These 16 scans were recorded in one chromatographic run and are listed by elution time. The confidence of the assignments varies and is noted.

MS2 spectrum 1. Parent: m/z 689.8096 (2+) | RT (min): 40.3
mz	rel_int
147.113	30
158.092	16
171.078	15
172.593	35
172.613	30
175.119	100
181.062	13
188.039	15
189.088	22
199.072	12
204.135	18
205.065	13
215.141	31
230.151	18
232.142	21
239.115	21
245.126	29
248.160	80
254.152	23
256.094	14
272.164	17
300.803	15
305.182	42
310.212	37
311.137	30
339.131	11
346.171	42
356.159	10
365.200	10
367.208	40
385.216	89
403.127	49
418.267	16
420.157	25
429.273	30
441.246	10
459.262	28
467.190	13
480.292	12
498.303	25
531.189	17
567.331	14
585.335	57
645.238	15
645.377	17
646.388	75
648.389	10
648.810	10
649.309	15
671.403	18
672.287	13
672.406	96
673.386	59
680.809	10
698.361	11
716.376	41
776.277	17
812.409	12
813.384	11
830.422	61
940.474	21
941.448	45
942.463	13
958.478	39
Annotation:
ion	m/z
y1	147.113
y2	248.160
y3	385.216
y4	498.303
y5	585.335
y6	716.376
y7	830.422
y8	958.478
y2-H2O	230.151
y3-H2O	367.208
y4-H2O	480.292
y5-H2O	567.331
y6-H2O	698.361
y7-H2O	812.409
y8-H2O	940.474
y8-NH3	941.448
b2-H2O	199.072
b3-H2O	256.094
b4-H2O	403.127
b5-H2O	531.189
b7-H2O	776.277
a2	189.088
precursor-H2O 2+	680.809
int. GM[Oxidation]	205.065
int. HT	239.115
int. SGM[Oxidation]Q	420.157
Peptide call: ESGM[Oxidation]QNMSIHTK
Conf.: 99%
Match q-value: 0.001; Order not fixed by the main ion series: E1-M4

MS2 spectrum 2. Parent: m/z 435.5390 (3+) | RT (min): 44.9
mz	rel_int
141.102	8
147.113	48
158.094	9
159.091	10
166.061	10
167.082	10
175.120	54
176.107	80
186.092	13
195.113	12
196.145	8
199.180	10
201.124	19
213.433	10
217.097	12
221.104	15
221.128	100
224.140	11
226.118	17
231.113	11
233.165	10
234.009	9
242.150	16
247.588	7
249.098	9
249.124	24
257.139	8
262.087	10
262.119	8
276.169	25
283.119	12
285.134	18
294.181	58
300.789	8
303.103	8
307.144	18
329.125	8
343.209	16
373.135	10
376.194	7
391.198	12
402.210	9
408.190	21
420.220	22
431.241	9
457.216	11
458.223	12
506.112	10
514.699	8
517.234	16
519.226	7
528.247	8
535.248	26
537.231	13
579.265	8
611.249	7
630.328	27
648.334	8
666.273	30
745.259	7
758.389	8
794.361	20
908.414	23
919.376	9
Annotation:
ion	m/z
y1	147.113
y2	307.144
y3	408.190
y4	537.231
y5	666.273
y6	794.361
y7	908.414
y8 2+	528.247
b2	249.124
y4-H2O	519.226
b2-H2O	231.113
a2	221.128
Peptide call: FTFNKEETC[Carbamidomethyl]K as its M+1 isotope
Conf.: 99%
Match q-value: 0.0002; Source protein: Transmembrane 9 superfamily member 2 (Tm9sf2, Q66HG5); Location: 112-121; Order not fixed by the main ion series: F1-T2

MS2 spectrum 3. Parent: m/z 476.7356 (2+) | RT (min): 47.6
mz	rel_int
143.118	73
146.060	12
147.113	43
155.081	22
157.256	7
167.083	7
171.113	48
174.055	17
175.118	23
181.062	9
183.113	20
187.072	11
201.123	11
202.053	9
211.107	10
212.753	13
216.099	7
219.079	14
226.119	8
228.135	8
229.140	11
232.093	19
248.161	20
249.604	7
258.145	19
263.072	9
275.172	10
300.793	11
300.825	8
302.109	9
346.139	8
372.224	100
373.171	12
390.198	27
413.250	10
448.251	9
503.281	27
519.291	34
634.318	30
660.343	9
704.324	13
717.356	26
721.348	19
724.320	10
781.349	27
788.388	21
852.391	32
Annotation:
ion	m/z
y1	147.113
y3	275.172
y4	372.224
y5	519.291
y6	634.318
y7	781.349
y8	852.391
b2	171.113
y2-NH3	201.123
y3-NH3	258.145
y7-CH4SO	717.356
y8-CH4SO	788.388
a2	143.118
int. PG	155.081
int. AM[Oxidation]	219.079
int. PGA	226.119
int. M[Oxidation]D	263.072
Peptide call: VAM[Oxidation]DFPGAK as its M+1 isotope
Conf.: 99%
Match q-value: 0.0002; Source protein: Aminomethyltransferase (Amt, Q5XI85); Location: 298-306; Order not fixed by the main ion series: G7-A8

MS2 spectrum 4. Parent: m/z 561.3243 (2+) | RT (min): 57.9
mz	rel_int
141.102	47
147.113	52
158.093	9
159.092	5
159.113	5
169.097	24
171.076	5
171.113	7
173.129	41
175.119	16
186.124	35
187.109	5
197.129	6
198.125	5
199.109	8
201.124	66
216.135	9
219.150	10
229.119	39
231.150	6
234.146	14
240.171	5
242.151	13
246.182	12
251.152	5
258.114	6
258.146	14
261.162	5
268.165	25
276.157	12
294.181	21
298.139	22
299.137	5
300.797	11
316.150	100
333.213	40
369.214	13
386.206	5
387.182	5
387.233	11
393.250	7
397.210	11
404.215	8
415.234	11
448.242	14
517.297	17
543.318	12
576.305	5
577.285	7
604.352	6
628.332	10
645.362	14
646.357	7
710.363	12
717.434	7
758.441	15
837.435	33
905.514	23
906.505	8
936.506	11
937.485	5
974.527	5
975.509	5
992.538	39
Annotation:
ion	m/z
y1	147.113
y2	276.157
y3	404.215
y4	517.297
y5	645.362
y6	758.441
y7	905.514
y8	992.538
b2	216.135
b5	604.352
b6	717.434
b8	974.527
y2-H2O	258.146
y3-H2O	386.206
y3-NH3	387.182
y5-NH3	628.332
y8-NH3	975.509
b2-H2O	198.125
b2-NH3	199.109
Peptide call: KSFIQLQEK as its M+1 isotope
Conf.: 99%
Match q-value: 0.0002; Source protein: Cytochrome P450 2B3 (Cyp2b3, P13107); Location: 53-61; Order not fixed by the main ion series: none

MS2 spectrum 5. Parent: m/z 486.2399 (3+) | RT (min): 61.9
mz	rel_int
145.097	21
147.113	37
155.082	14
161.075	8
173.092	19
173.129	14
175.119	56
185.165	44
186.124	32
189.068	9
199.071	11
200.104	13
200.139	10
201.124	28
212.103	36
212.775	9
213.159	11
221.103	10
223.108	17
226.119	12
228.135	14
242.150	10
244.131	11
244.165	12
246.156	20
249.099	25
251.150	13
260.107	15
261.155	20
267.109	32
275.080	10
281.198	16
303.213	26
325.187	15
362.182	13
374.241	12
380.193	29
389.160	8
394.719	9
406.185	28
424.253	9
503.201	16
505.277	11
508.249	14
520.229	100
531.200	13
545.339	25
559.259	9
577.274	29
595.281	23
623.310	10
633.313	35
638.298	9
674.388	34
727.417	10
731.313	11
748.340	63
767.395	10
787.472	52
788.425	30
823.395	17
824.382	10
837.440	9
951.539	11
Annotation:
ion	m/z
y1	175.119
y2	246.156
y3	406.185
y4	520.229
y5	633.313
y6	748.340
b2	267.109
b3	380.193
b4	508.249
b5	595.281
b7	823.395
y3-NH3	389.160
y4-NH3	503.201
y6-NH3	731.313
b2-H2O	249.099
b3-H2O	362.182
b5-H2O	577.274
Peptide call: EHLQSLDINC[Carbamidomethyl]AR as its M+1 isotope
Conf.: 99%
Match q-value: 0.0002; Source protein: Cytochrome P450 2E1 (Cyp2e1, P05182); Location: 252-263; Order not fixed by the main ion series: E1-H2

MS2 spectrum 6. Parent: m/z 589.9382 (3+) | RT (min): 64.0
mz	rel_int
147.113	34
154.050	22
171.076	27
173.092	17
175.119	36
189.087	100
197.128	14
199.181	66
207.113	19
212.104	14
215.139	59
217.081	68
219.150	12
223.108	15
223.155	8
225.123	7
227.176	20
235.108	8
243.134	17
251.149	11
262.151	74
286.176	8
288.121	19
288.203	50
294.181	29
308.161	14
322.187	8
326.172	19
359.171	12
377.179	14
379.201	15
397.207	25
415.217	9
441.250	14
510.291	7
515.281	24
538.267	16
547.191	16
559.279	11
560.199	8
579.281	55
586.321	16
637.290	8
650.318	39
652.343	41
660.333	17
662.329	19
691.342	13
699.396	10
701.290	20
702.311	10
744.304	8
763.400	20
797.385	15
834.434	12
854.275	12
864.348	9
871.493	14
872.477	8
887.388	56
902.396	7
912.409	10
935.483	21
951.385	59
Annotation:
ion	m/z
y1	175.119
y5	559.279
y6	660.333
y7	797.385
y8	912.409
b2	235.108
a2	207.113
Peptide call: FSEGASYLDHTSPAER as its M+1 isotope
Conf.: 80%

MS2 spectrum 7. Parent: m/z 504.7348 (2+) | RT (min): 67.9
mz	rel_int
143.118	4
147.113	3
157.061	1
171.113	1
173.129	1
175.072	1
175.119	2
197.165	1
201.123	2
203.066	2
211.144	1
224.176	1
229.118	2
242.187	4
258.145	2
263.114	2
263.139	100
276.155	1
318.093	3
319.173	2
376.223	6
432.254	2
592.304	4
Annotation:
ion	m/z
y1	147.113
y5	592.304
b2	203.066
b3	318.093
a2	175.072
Peptide call: SDDVGGLW[Dioxidation]K
Conf.: 35%

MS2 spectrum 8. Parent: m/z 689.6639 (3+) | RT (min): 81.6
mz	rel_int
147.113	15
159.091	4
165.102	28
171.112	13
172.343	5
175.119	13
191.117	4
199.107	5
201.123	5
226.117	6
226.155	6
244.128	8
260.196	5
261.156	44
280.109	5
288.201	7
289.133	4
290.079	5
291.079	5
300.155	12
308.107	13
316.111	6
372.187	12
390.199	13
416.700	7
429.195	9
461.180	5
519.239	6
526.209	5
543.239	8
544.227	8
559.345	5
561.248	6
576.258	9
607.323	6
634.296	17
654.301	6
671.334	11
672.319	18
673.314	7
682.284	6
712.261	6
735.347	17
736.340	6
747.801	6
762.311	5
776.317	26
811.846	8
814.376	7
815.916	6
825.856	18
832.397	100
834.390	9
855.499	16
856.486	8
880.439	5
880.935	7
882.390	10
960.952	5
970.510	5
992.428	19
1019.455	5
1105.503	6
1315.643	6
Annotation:
ion	m/z
y1	147.113
y2	260.196
y5	559.345
y8	855.499
y9	970.510
y12	1315.643
y15 2+	815.916
y16 2+	880.439
b2	308.107
b17 2+	960.952
b12-NH3 2+	682.284
a2	280.109
y16 2+ 13C	880.935
Peptide call: FC[Carbamidomethyl]ETTIGC[Carbamidomethyl]KDPAQGQ[Deamidated]LLK
Conf.: 70%

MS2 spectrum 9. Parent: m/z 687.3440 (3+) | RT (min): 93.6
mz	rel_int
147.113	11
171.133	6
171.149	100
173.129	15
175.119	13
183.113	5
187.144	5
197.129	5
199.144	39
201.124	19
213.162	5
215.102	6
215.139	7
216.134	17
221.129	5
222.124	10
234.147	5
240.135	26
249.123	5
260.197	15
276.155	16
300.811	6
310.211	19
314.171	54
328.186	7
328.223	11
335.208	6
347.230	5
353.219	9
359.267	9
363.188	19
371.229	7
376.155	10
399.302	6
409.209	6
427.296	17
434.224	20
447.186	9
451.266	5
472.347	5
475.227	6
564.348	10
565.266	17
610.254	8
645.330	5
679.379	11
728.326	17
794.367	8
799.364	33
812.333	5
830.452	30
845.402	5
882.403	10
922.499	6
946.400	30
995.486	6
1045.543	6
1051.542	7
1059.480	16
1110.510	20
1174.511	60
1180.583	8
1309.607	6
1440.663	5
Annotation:
ion	m/z
y1	175.119
y3	451.266
y4	564.348
y5	679.379
y7	922.499
y8	1051.542
y9	1180.583
y11	1440.663
y12 2+	794.367
b3	371.229
b2-H2O	240.135
b3-H2O	353.219
Peptide call: EKLTFMEEEDKDLYIR as its M+1 isotope
Conf.: 90%
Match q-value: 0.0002; Order not fixed by the main ion series: E1-L3, M6-E7, D10-K11, Y14-I15

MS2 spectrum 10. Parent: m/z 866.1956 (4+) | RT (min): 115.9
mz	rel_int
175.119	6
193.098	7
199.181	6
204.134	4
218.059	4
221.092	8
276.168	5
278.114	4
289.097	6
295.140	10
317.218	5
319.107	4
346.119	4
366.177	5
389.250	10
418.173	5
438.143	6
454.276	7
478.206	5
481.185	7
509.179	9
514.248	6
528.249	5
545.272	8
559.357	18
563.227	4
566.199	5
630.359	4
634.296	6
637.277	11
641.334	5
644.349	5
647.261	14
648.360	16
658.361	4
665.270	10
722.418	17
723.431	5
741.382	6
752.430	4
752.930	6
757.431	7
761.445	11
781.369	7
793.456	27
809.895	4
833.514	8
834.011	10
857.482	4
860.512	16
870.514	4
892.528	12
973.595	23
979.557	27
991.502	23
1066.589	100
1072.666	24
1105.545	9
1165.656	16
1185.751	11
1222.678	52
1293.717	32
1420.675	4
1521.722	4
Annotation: no assignments
Peptide call: unknown

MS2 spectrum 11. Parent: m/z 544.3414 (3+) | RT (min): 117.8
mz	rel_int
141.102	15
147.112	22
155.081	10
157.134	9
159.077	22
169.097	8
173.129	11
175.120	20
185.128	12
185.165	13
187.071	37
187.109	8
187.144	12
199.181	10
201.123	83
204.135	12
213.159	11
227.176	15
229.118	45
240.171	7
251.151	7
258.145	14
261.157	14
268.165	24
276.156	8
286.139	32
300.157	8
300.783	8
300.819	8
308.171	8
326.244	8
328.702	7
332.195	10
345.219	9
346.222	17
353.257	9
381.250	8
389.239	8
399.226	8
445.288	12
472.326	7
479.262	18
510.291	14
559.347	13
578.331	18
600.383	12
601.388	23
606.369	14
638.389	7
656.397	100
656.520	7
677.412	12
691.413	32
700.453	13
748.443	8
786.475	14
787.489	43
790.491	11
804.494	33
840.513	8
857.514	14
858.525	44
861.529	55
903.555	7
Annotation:
ion	m/z
y1	147.112
y2	276.156
y3	389.239
y5	559.347
y6	656.397
y6 2+	328.702
y8	840.513
b6	606.369
b8	790.491
b9	861.529
y2-H2O	258.145
y6-H2O	638.389
b2-NH3	169.097
int. IPG	268.165
int. GHL	308.171
int. IPGL	381.250
int. PGLLE	510.291
Peptide call: GKGHLLLAAIPGLLEK as its M+1 isotope
Conf.: 99%
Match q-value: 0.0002; Source protein: TAP binding protein (Tapbp, A0ABK0LGP5); Location: 264-279; Order not fixed by the main ion series: G1-L6, L7-A8, G12-L13

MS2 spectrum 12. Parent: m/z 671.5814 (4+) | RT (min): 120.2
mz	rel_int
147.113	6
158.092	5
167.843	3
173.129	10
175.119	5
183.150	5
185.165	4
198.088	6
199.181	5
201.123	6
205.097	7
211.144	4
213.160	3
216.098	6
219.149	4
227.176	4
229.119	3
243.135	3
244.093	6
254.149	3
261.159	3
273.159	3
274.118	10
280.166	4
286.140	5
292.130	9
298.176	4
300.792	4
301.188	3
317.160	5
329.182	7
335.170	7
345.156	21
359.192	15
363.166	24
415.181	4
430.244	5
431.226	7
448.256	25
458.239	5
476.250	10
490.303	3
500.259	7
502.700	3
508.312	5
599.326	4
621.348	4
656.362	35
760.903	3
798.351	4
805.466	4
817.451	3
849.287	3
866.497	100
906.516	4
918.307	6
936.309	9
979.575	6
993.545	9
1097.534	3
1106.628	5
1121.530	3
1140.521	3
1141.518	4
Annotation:
ion	m/z
y1	147.113
y5	621.348
y7	805.466
y8	906.516
y9	993.545
y10	1106.628
y14 2+	760.903
y15 2+	817.451
b7	849.287
b8	936.309
b8-H2O	918.307
b21-H2O 2+	1141.518
Peptide call: M[Oxidation]HDYDGNSLLDGLELSTAITHVHK as its M+1 isotope
Conf.: 90%
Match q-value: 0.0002; Source protein: Multiple coagulation factor deficiency protein 2 homolog (Mcfd2, Q8K5B3); Location: 78-101; Order not fixed by the main ion series: M1-N7, D11-E14, A18-I19, T20-H23

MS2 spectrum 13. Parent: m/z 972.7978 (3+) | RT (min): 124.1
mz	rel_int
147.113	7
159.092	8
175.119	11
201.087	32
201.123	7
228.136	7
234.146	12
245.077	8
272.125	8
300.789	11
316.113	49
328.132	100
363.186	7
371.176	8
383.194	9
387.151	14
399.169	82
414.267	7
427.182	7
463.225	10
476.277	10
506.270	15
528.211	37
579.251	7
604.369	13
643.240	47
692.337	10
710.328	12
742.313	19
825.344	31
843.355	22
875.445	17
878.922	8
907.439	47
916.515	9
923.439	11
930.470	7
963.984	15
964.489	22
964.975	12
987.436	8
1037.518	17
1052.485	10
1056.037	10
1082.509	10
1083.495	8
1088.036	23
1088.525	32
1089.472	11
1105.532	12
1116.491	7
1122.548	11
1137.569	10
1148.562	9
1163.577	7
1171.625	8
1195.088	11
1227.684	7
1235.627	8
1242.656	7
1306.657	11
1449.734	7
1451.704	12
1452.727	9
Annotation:
ion	m/z
y1	147.113
y2	234.146
y3	363.186
y4	476.277
y5	604.369
y8	923.439
y10	1122.548
y11	1235.627
y12	1306.657
y16 2+	878.922
y17 2+	907.439
y18 2+	963.984
y19 2+	1037.518
y20 2+	1088.036
y21 2+	1137.569
y22 2+	1195.088
b3	328.132
b4	399.169
b5	528.211
b6	643.240
b7	742.313
b8	843.355
y10-NH3	1105.532
y11-CH4SO	1171.625
y17-CH4SO 2+	875.445
y20-CH4SO 2+	1056.037
b8-H2O	825.344
a4	371.176
int. AE	201.087
int. VT	201.123
int. ED	245.077
int. AAE	272.125
int. AED	316.113
int. IGPD	383.194
int. AAED	387.151
y18 2+ 13C	964.489
Peptide call: C[Pyro-carbamidomethyl]LAAEDVTFIGPDTHAIQAM[Oxidation]GDKIESK
Conf.: 70%

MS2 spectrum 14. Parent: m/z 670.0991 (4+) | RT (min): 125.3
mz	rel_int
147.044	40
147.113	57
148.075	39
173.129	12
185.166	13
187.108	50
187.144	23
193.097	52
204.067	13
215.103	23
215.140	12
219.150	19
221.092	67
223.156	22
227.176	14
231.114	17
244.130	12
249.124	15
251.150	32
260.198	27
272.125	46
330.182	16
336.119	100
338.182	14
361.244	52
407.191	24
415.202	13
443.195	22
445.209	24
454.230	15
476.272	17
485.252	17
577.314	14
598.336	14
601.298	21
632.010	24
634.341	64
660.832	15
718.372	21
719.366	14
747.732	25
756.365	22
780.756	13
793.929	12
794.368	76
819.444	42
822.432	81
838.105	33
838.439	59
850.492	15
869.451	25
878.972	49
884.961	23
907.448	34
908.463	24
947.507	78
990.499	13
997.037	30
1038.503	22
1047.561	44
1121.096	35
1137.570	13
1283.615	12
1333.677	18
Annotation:
ion	m/z
y1	147.113
y2	260.198
y3	361.244
y4	476.272
y5	577.314
y6	634.341
y7	794.368
y8	907.448
y8 2+	454.230
y9	1038.503
y10	1137.570
y12	1333.677
y14 2+	793.929
y15 2+	822.432
y16 2+	878.972
y17 2+	947.507
y17 3+	632.010
y18 2+	997.037
y19 2+	1047.561
y20 2+	1121.096
y20 3+	747.732
y21 3+	780.756
y23 3+	838.105
b2	221.092
b3	336.119
b15 2+	819.444
b16 2+	884.961
a2	193.097
int. DV-CO	187.108
int. TI-CO	187.144
int. DV	215.103
int. TI	215.140
int. HL-CO	223.156
int. VM	231.114
int. FT	249.124
int. HL	251.150
int. GDV	272.125
int. VVM	330.182
int. TVH	338.182
int. FTVH	485.252
y23 3+ 13C	838.439
Peptide call: YGDVFTVHLGPRPVVMLC[Carbamidomethyl]GTDTIK as its M+2 isotope
Conf.: 99%
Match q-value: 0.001; Order not fixed by the main ion series: P11-R12, P13-V14

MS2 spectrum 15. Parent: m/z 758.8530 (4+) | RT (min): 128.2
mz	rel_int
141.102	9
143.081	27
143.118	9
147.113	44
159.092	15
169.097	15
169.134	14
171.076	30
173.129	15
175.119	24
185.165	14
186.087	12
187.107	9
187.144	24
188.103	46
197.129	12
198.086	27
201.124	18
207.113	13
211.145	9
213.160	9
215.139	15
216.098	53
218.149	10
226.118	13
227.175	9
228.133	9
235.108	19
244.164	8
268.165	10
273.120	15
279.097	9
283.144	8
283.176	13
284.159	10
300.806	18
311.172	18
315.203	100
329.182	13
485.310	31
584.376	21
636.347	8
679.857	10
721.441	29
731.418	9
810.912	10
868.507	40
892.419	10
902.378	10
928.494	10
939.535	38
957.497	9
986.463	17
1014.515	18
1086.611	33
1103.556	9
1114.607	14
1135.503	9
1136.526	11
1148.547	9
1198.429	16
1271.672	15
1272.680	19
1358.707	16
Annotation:
ion	m/z
y1	147.113
y2	218.149
y3	315.203
y5	485.310
y6	584.376
y7	721.441
y8	868.507
y9	939.535
y10	1086.611
y12	1271.672
y12 2+	636.347
y13	1358.707
y13 2+	679.857
y15 2+	810.912
y18 2+	986.463
b2	216.098
b3	329.182
y2-NH3	201.124
b2-H2O	198.086
b3-H2O	311.172
a2	188.103
int. PA-CO	141.102
int. PA	169.097
int. GQ	186.087
int. TL-CO	187.144
int. TL-H2O	197.129
int. FS-CO	207.113
int. LP	211.145
int. TL	215.139
int. FS	235.108
int. GLP	268.165
int. SGQ	273.120
int. YD	279.097
y12 13C	1272.680
Peptide call: NTLSLM[Oxidation]HSC[Carbamidomethyl]GMYDFSGQFAFHVGLPAK as its M+1 isotope
Conf.: 80%
Next best: NTLSLMHSC[Carbamidomethyl]GM[Oxidation]YDFSGQFAFHVGLPAK as its M+1 isotope (20%)
The site of the modification is ambiguous.

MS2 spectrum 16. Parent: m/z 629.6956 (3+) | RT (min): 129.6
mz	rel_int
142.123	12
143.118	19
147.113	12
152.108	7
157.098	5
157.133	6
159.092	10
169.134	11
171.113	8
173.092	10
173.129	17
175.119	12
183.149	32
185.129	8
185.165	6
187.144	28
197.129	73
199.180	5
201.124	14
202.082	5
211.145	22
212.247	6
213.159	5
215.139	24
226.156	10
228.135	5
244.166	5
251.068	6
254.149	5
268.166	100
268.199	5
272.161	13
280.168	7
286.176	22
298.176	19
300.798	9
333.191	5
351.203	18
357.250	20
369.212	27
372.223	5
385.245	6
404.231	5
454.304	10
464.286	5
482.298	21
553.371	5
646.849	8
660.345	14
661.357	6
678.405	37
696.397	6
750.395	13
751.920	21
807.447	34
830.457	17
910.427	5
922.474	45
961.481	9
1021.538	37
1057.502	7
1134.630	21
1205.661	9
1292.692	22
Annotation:
ion	m/z
y1	175.119
y5	678.405
y6	807.447
y6 2+	404.231
y7	922.474
y8	1021.538
y9	1134.630
y10	1205.661
y11	1292.692
y11 2+	646.849
y13 2+	751.920
b2	215.139
b3	286.176
b4	385.245
b5	482.298
b2-H2O	197.129
b3-H2O	268.166
b5-H2O	464.286
a2	187.144
a4	357.250
a5	454.304
int. AV-CO	143.118
int. AL-CO	157.133
int. AV	171.113
int. TA	173.092
int. LS-CO	173.129
int. PL-CO	183.149
int. AL	185.129
int. LV-CO	185.165
int. LS	201.124
int. PL	211.145
int. LV	213.159
int. TAV-H2O	254.149
int. TAV	272.161
int. PLS-H2O	280.168
int. PLS	298.176
int. TAVP	369.212
Peptide call: LTAVPLSALVDEPVH[Carbamidomethyl]IR
Conf.: 70%

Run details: The biological source of the sample is Rattus norvegicus. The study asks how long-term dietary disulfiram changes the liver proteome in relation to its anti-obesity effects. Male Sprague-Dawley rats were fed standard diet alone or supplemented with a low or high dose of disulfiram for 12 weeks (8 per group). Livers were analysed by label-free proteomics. Liver homogenized in sodium deoxycholate buffer, reduced/alkylated (TCEP, chloroacetamide), trypsin digested, SDB-RPS StageTip cleanup; nanoLC C18 120 min gradient, Q Exactive HF-X DDA top20 HCD positive mode; MaxQuant LFQ. Protease used: trypsin. Frag. method: HCD.